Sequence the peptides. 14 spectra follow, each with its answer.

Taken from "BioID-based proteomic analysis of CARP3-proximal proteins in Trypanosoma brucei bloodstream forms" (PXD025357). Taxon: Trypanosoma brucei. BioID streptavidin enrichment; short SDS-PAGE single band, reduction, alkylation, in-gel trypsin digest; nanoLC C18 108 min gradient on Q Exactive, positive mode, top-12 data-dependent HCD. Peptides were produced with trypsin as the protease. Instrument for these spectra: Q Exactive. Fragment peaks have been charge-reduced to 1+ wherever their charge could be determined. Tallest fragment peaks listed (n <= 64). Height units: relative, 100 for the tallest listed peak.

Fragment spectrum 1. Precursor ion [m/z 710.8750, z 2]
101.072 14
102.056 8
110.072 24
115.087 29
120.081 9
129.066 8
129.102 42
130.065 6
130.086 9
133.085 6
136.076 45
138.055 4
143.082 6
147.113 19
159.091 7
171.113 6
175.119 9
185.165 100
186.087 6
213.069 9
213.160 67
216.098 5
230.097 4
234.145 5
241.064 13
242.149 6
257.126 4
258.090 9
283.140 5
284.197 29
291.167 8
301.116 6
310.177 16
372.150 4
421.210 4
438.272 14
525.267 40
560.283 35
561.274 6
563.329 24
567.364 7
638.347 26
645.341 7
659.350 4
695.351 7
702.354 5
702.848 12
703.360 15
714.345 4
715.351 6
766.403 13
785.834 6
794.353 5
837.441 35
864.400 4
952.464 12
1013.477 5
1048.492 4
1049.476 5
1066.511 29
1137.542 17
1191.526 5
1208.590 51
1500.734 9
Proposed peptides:
1. LVAANDAQLSQYK, probability 0.99
Chemical formula: C62H101N17O21 | Mass error: -0.2 ppm
Explained peaks: y1 = 147.113, y2 = 310.177, y4 = 525.267, y5 = 638.347, y6 = 766.403, y7 = 837.441, y8 = 952.464, y9 = 1066.511, y10 = 1137.542, y11 = 1208.590, b2 = 213.160, b3 = 284.197, y1-H2O = 129.102, y1-NH3 = 130.086, y3-NH3 = 421.210, y9-H2O = 1048.492, y9-NH3 = 1049.476, y10-H2O^2+ = 560.283, y12-H2O^2+ = 645.341, a2 = 185.165, p-NH3^2+ = 702.354, int(AA-CO) = 115.087, int(AA) = 143.082, int(VA) = 171.113, int(AN) = 186.087, int(SQ) = 216.098, int(QL) = 242.149, int(AAN) = 257.126, int(AND) = 301.116, int(AAND) = 372.150, imm. Q = 101.072, imm. Y = 136.076

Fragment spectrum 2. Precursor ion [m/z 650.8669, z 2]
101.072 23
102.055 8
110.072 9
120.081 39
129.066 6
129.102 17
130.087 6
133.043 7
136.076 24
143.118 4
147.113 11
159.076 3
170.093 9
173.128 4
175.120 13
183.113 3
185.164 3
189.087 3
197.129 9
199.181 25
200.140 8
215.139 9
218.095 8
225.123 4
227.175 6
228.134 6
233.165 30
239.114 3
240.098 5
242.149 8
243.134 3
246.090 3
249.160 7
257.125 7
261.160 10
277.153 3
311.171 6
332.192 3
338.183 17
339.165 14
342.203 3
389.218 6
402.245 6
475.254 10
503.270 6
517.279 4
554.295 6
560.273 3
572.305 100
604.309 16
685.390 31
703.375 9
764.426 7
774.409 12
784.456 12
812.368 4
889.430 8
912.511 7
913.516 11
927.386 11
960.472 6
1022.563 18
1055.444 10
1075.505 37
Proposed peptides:
1. FLQQVLPGPSSK, probability 0.99
Chemical formula: C60H97N15O17 | Mass error: +0.4 ppm
Explained peaks: y1 = 147.113, y5 = 475.254, y6 = 572.305, y7 = 685.390, y8 = 784.456, y9 = 912.511, b2 = 261.160, b3 = 389.218, b4 = 517.279, y1-H2O = 129.102, y1-NH3 = 130.087, y6-H2O = 554.295, y10-H2O = 1022.563, a2 = 233.165, int(PGPS) = 339.165, imm. Q = 101.072, imm. F = 120.081

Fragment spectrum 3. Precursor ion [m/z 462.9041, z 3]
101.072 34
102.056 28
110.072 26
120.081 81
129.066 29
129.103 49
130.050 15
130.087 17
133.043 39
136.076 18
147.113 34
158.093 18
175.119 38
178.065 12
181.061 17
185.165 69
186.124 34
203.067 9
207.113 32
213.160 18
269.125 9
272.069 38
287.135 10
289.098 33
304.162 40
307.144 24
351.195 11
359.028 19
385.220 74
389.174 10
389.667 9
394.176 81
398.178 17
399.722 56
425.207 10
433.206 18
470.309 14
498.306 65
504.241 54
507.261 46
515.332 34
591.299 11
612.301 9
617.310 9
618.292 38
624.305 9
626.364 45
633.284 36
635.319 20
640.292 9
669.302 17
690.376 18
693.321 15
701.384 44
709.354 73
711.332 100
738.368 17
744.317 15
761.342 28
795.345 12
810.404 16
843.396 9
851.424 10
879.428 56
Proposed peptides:
1. RVELQQEAEER, probability 0.99
Chemical formula: C56H95N19O22 | Mass error: +0.4 ppm
Explained peaks: y1 = 175.119, y2 = 304.162, y3 = 433.206, y4 = 504.241, y5 = 633.284, y6 = 761.342, b3 = 385.220, b4 = 498.306, b5 = 626.364, y1-NH3 = 158.093, y2-NH3 = 287.135, y6-NH3 = 744.317, a4 = 470.309, imm. Q = 101.072, imm. E = 102.056

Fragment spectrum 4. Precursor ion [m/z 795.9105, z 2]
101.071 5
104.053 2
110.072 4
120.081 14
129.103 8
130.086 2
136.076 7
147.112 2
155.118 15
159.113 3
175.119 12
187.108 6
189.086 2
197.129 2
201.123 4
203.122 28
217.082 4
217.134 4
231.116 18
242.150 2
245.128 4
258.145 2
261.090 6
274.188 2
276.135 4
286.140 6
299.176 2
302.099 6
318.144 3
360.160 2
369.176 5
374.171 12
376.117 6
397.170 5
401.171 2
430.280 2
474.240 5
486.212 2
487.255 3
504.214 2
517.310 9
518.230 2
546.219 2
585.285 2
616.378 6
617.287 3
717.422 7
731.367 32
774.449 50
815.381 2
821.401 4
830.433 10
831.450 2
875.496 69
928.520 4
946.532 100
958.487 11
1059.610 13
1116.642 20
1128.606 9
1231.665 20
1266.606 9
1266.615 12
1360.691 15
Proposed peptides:
1. VMEDGLATGTVSGVVR, probability 0.99
Chemical formula: C66H115N19O24S | Mass error: -1.2 ppm
Explained peaks: y1 = 175.119, y2 = 274.188, y4 = 430.280, y5 = 517.310, y6 = 616.378, y7 = 717.422, y8 = 774.449, y9 = 875.496, y10 = 946.532, y11 = 1059.610, y12 = 1116.642, y13 = 1231.665, b2 = 231.116, b3 = 360.160, y10-H2O = 928.520, a2 = 203.122, int(VS-CO) = 159.113, int(VS) = 187.108, int(TV) = 201.123, int(GLA) = 242.150, int(GTV) = 258.145, int(ME) = 261.090, int(DGL) = 286.140, int(EDG) = 302.099, int(MED) = 376.117, imm. M = 104.053

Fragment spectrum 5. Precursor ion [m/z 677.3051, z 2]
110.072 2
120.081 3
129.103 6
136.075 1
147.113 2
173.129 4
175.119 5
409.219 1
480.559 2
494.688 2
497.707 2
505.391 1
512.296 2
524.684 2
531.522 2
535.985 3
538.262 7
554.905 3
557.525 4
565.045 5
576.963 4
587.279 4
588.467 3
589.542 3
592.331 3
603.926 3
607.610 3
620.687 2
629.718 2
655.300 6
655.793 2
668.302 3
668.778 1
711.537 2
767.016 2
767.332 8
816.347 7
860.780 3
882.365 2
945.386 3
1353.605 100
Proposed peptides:
1. TVRDDGGDEFSR, probability 0.90
Chemical formula: C54H84N18O23 | Mass error: -0.0 ppm
Explained peaks: y1 = 175.119, y3 = 409.219, y4 = 538.262, y7 = 767.332, y8 = 882.365, b5 = 587.279, b8 = 816.347, b9 = 945.386, a2 = 173.129, p-H2O^2+ = 668.302, p = 1353.605, imm. F = 120.081

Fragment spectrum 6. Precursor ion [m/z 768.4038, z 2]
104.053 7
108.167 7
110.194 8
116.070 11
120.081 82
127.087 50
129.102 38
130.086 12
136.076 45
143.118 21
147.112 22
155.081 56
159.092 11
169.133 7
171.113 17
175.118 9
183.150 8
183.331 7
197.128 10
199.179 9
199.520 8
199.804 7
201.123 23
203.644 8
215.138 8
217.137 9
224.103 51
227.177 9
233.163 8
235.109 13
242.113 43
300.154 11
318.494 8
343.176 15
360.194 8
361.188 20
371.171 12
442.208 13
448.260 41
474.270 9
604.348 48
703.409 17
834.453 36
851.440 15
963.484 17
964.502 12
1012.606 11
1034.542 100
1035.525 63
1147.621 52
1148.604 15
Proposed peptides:
1. GPSFIAEMVGVGMLK, probability 0.99
Chemical formula: C69H114N16O19S2 | Mass error: +2.8 ppm
Explained peaks: y1 = 147.112, y4 = 448.260, y6 = 604.348, y7 = 703.409, y8 = 834.453, y9 = 963.484, y10 = 1034.542, y11 = 1147.621, b2 = 155.081, b3 = 242.113, y1-H2O = 129.102, y1-NH3 = 130.086, b3-H2O = 224.103, b4-H2O = 371.171, a2 = 127.087, int(SF) = 235.109, imm. M = 104.053, imm. F = 120.081

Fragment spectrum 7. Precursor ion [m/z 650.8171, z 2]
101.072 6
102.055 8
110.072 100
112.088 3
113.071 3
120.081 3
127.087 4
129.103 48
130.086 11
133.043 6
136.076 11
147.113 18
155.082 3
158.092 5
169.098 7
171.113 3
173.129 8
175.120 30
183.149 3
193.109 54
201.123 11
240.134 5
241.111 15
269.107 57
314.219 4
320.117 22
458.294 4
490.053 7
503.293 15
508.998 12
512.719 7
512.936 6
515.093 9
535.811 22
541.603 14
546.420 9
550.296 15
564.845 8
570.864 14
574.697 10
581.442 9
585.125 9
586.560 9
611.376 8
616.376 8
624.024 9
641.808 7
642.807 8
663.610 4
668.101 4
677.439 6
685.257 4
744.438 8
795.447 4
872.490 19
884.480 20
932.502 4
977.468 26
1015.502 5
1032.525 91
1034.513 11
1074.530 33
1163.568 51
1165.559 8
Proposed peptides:
1. HMC[Carbamidomethyl]QQLGTVAR, probability 0.99
Chemical formula: C52H89N19O16S2 | Mass error: +1.6 ppm
Explained peaks: y1 = 175.120, y5 = 503.293, y6 = 616.376, y7 = 744.438, y8 = 872.490, y9 = 1032.525, y10 = 1163.568, b2 = 269.107, b5 = 685.257, y1-NH3 = 158.092, y9-NH3 = 1015.502, a2 = 241.111, p-H2O^2+ = 641.808, int(LG) = 171.113, int(TV-CO) = 173.129, int(TV) = 201.123, imm. Q = 101.072, imm. H = 110.072, imm. R-NH3 = 112.088, imm. C(cam) = 133.043

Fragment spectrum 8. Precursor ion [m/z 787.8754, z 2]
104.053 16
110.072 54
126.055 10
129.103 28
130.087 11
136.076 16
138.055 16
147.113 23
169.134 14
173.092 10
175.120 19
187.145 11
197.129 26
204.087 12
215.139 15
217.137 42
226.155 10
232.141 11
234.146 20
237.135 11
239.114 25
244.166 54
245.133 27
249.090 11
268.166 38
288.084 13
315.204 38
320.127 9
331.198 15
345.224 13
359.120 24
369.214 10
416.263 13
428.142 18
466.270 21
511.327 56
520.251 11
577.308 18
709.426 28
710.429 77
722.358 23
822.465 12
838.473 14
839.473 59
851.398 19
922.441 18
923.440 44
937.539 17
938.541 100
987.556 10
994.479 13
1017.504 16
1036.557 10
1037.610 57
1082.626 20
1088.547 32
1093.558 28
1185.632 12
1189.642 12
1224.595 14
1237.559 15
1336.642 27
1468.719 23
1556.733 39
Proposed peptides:
1. HTVNEFC[Carbamidomethyl]VGDAIGR, probability 0.90
Chemical formula: C66H103N21O22S | Mass error: +3.5 ppm
Explained peaks: y1 = 175.120, y2 = 232.141, y3 = 345.224, y4 = 416.263, y9 = 994.479, y11 = 1237.559, y12 = 1336.642, b2 = 239.114, imm. H = 110.072

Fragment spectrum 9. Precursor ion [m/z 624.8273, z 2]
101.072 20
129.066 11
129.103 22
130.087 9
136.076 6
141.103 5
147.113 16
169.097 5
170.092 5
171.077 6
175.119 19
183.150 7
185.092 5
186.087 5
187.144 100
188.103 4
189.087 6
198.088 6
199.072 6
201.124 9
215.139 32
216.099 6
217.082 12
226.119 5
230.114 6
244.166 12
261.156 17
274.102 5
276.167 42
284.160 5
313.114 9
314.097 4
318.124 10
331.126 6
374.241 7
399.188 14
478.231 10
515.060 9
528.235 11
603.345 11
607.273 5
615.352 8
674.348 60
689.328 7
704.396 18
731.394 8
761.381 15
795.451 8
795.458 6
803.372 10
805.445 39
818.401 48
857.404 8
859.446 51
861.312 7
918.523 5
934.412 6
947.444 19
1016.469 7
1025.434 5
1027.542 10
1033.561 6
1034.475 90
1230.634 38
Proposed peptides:
1. QSDITTTQLNK, probability 0.99
Chemical formula: C51H89N15O21 | Mass error: +3.4 ppm
Explained peaks: y1 = 147.113, y2 = 261.156, y3 = 374.241, y5 = 603.345, y6 = 704.396, y7 = 805.445, y8 = 918.523, y9 = 1033.561, b2 = 216.099, b3 = 331.126, y1-H2O = 129.103, y1-NH3 = 130.087, b2-H2O = 198.088, b2-NH3 = 199.072, b3-H2O = 313.114, b3-NH3 = 314.097, b5-NH3 = 528.235, b8-H2O = 857.404, a1 = 101.072, a2 = 188.103

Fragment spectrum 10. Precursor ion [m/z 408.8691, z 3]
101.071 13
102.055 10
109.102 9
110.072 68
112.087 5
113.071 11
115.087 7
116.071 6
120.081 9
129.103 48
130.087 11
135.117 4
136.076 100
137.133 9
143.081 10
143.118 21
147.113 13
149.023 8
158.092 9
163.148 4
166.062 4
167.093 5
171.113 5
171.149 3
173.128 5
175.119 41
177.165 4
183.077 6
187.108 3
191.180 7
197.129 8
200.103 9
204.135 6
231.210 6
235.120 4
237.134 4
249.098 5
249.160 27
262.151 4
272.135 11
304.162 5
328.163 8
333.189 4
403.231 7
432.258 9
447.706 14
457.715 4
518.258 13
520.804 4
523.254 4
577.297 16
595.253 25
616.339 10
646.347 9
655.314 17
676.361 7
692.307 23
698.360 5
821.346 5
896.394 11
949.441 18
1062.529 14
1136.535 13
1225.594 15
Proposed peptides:
1. AQLEQHDVER, probability 0.99
Chemical formula: C50H81N17O19 | Mass error: -3.3 ppm
Explained peaks: y1 = 175.119, y2 = 304.162, y3 = 403.231, y4 = 518.258, y5 = 655.314, y5^2+ = 328.163, b2 = 200.103, y1-NH3 = 158.092, y7-H2O^2+ = 447.706, y9-NH3 = 1136.535, b2-NH3 = 183.077, imm. Q = 101.071, imm. E = 102.055, imm. H = 110.072, imm. R-NH3 = 112.087

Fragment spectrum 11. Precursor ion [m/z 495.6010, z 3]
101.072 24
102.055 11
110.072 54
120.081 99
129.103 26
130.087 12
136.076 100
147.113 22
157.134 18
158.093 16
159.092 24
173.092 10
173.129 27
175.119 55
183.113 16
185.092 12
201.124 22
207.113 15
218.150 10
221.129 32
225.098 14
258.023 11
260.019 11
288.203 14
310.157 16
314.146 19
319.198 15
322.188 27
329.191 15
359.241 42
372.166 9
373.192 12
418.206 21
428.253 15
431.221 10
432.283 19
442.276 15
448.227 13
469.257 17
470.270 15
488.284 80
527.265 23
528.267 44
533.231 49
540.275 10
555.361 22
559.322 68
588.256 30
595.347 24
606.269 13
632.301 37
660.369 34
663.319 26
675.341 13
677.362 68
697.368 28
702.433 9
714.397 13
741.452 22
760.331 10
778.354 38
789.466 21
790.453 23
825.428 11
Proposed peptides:
1. ALHFLDQTAEAIR, probability 0.99
Chemical formula: C66H105N19O20 | Mass error: +1.9 ppm
Explained peaks: y1 = 175.119, y2 = 288.203, y3 = 359.241, y4 = 488.284, y5 = 559.322, y6 = 660.369, b3 = 322.188, b4 = 469.257, b6 = 697.368, b7 = 825.428, y1-NH3 = 158.093, y4-H2O = 470.270, a2 = 157.134, imm. Q = 101.072, imm. E = 102.055, imm. H = 110.072, imm. F = 120.081

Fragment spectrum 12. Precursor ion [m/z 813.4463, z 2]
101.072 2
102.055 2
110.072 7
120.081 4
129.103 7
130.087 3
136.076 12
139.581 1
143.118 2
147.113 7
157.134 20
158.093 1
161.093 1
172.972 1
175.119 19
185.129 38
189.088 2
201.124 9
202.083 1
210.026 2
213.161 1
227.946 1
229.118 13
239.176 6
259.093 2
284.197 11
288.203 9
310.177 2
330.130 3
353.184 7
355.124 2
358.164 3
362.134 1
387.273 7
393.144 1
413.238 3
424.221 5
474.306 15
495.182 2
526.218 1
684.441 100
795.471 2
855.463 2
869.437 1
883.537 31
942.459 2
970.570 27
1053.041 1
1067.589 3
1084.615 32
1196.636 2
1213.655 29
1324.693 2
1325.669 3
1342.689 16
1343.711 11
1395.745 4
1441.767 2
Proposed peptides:
1. ALVEENSAQPISVIR, probability 0.99
Chemical formula: C70H120N20O24 | Mass error: -0.2 ppm
Explained peaks: y1 = 175.119, y2 = 288.203, y3 = 387.273, y4 = 474.306, y6 = 684.441, y8 = 883.537, y9 = 970.570, y10 = 1084.615, y11 = 1213.655, y12 = 1342.689, y13 = 1441.767, b2 = 185.129, b3 = 284.197, b4 = 413.238, b9 = 942.459, y1-NH3 = 158.093, y7-NH3 = 795.471, y10-NH3 = 1067.589, y11-NH3 = 1196.636, y12-H2O = 1324.693, y12-NH3 = 1325.669, a2 = 157.134, int(IS) = 201.124, int(NS) = 202.083, int(LV) = 213.161, int(VE) = 229.118, int(EE) = 259.093, int(VEE) = 358.164, imm. Q = 101.072, imm. E = 102.055

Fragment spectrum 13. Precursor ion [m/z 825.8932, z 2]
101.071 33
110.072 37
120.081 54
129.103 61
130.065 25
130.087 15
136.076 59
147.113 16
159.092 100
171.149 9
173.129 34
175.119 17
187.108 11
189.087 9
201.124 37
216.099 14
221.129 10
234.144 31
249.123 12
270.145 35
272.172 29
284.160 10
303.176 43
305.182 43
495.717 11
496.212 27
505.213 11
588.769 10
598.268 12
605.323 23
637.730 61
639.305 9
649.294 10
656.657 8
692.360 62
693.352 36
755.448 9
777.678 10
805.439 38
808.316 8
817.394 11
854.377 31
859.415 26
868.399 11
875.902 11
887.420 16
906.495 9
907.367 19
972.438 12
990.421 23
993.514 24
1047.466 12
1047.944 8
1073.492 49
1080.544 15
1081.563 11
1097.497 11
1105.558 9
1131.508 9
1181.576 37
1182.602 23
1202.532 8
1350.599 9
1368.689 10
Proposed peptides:
1. TVTFEGESEWNVPR, probability 0.90
Chemical formula: C73H107N19O25 | Mass error: +2.0 ppm
Explained peaks: y1 = 175.119, y2 = 272.172, y7 = 887.420, y9 = 1073.492, y10 = 1202.532, b2 = 201.124, b3-H2O = 284.160, a2 = 173.129, p-NH3^2+ = 817.394, imm. F = 120.081, imm. W = 159.092

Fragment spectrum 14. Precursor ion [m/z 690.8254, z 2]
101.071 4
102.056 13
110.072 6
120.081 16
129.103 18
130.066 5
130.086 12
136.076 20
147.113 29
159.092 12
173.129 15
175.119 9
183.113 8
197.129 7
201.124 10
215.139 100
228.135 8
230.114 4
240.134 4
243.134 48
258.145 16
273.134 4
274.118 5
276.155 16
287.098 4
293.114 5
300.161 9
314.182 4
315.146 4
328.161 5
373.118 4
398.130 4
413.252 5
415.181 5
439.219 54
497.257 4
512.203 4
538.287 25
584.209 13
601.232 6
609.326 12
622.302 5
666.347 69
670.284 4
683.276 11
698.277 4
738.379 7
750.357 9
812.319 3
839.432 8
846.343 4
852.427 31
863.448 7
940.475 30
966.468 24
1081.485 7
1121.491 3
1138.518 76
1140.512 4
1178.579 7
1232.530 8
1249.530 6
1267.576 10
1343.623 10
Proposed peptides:
1. LEGDNWGAVYEK, probability 0.99
Chemical formula: C62H89N15O21 | Mass error: +0.4 ppm
Explained peaks: y1 = 147.113, y2 = 276.155, y3 = 439.219, y4 = 538.287, y5 = 609.326, y6 = 666.347, y7 = 852.427, y8 = 966.468, y10 = 1138.518, b2 = 243.134, b4 = 415.181, y1-H2O = 129.103, y1-NH3 = 130.086, y2-H2O = 258.145, y10-NH3 = 1121.491, b5-NH3 = 512.203, b6-NH3 = 698.277, a2 = 215.139, int(GAV) = 228.135, int(GDN) = 287.098, int(YE) = 293.114, int(WGA) = 315.146, imm. E = 102.056, imm. Y = 136.076, imm. W = 159.092